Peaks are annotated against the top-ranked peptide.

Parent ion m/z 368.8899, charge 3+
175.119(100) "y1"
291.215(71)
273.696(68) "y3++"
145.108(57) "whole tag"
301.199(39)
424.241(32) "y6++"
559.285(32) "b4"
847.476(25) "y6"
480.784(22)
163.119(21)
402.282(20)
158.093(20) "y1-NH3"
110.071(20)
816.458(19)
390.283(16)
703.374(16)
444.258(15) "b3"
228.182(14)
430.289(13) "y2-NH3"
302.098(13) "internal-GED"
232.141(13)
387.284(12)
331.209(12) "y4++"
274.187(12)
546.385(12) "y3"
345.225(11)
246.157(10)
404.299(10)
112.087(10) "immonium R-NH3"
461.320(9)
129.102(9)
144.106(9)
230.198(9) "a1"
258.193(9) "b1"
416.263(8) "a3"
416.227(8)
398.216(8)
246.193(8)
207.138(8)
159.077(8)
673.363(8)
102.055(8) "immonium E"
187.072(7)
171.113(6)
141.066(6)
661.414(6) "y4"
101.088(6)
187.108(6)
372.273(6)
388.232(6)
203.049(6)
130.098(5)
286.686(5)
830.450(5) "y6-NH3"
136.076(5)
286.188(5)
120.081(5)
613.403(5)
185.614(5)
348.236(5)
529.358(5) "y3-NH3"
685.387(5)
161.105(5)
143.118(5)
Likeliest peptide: (itraq4)-IGEDVK(itraq4)R (0.95)
Mods: an iTRAQ 4-plex tag on the N-terminus and an iTRAQ 4-plex tag on K6; Monoisotopic mass: 1103.6542 Da; Backbone bonds with an ion: 4 of 6; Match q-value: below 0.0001; Species: Mus musculus; Precursor neutral mass: 1103.648 Da; Residues whose order the peaks leave open: G2-E3, V5-K6

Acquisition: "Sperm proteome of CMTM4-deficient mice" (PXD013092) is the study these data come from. The sample material stems from Mus musculus. Sample details: material: sperm; itraq mix: Cmtm4 knockout and wild type. The protease here was trypsin. Instrument for these spectra: Q Exactive.